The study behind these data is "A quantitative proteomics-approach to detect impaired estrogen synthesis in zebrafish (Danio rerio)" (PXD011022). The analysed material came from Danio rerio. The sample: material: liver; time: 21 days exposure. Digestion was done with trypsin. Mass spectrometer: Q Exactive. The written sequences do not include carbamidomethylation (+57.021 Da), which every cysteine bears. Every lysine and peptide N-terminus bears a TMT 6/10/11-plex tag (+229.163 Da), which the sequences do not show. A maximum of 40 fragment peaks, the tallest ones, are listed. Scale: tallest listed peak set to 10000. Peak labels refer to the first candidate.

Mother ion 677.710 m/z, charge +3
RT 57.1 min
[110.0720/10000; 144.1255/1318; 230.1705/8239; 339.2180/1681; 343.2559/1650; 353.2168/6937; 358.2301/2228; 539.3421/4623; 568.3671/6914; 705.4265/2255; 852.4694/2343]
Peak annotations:
539.3421  y2 +YK
852.4694  y5 +PTD
358.2301  b1 +Q
568.3671  b3 +PI
705.4265  b4 +H
353.2168  b4 2+
110.0720  imm(H)
230.1705  cleaved tag
Ranking:
- QPIHIFVDPTDYK - probable, 90%
Modified residues: only the fixed ones
Chemical formula: C90[13C]8H149N19[15N]2O25
Share of listed intensity explained: 90%
Bonds covered: 5 of 12
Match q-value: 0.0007
Order not shown by the fragments: P2-I3, I5-D8, P9-D11, Y12-K13